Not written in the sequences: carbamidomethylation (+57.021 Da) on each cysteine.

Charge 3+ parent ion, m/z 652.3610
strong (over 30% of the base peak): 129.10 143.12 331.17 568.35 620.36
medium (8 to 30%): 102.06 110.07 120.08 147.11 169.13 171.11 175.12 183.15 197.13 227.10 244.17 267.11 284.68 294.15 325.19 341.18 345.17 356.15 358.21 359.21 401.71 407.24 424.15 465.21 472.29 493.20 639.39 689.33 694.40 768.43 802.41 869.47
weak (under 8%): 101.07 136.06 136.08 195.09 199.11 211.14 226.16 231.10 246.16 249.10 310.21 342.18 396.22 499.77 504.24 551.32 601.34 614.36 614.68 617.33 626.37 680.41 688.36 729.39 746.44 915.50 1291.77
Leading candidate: VAPEEHPVLLTEAPINPK with an M+1 precursor (confidence 90%)
Calculated mass: 1953.0571 Da
Observed mass: 1954.061 Da (M+1 peak)
Stretches of unproven order: V1-A2, P3-H6, P7-L10, P14-I15
Explained peaks: Imm-E 102.06, Imm-H 110.07, y1-H2O 129.10, a2 143.12, y1 147.11, b2 171.11, y2-H2O 226.16, y2 244.17, y5^2 284.68, internal PVL 310.21, internal PIN 325.19, y3-NH3 341.18, internal PEE 356.15, y3 358.21, internal APIN 396.22, internal PEEH 493.20, y5-NH3 551.32, y5 568.35, y6 639.39, internal PEEHPV 689.33, y7 768.43, y8 869.47, y12 1291.77

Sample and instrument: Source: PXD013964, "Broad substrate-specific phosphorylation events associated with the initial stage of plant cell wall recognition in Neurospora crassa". The sample was sourced from Neurospora crassa. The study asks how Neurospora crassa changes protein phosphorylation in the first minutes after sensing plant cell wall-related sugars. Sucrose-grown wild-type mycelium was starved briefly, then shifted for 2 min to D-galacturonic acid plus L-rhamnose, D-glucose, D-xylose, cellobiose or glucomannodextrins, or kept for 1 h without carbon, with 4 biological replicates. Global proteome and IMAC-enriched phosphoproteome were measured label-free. The peptides come from proteins digested with trypsin. Instrument | Q Exactive.